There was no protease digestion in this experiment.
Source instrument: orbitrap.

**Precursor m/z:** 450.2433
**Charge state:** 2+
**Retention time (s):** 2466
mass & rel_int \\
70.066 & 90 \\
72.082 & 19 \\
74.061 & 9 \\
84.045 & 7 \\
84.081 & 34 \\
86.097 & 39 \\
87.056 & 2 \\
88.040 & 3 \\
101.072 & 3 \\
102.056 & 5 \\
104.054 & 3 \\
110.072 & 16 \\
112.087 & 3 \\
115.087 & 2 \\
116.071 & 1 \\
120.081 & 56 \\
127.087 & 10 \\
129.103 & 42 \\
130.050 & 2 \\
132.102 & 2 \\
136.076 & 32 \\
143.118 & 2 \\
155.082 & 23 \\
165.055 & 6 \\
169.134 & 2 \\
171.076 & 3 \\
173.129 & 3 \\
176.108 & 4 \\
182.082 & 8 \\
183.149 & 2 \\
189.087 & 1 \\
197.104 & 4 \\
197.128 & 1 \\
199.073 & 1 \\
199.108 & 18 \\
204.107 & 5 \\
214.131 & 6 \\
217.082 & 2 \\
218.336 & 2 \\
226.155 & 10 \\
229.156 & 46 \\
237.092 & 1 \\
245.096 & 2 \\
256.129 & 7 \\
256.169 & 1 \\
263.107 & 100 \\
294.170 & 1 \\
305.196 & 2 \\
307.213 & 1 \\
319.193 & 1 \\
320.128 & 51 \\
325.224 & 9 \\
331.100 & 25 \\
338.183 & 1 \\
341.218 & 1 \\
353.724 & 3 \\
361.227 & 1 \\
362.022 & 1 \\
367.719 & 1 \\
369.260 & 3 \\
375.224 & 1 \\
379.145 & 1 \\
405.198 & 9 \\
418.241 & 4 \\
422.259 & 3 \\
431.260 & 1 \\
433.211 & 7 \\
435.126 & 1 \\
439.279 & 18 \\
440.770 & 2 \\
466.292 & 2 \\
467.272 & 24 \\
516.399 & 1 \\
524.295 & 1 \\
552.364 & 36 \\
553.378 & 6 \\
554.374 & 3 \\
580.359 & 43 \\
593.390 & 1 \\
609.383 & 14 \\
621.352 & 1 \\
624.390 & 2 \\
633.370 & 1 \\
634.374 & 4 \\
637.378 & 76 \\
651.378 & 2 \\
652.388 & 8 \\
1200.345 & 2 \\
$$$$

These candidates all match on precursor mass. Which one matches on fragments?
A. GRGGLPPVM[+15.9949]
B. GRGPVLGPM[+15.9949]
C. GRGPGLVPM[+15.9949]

B
In terms of matched b and y ions, the counts are 2 for A, 9 for B and 5 for C.

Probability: 0.99
Assigned peaks: [(263.107, "y2"), (70.066, "immonium P"), (637.378, "b7"), (320.128, "y3"), (580.359, "b6"), (86.097, "immonium L/I"), (552.364, "a6"), (467.272, "b5"), (155.082, "int. GP"), (72.082, "immonium V"), (439.279, "a5"), (199.108, "y2-CH4SO"), (609.383, "a7"), (127.087, "int. GP-CO"), (433.211, "y4"), (256.129, "y3-CH4SO"), (214.131, "b2"), (102.056, "y1-CH4SO"), (197.104, "b2-NH3"), (418.241, "parent-CH4SO++"), (104.054, "immonium M"), (112.087, "immonium R-NH3"), (169.134, "int. PV-CO"), (245.096, "y2-H2O"), (197.128, "int. PV"), (319.193, "b7++"), (367.719, "b8++")]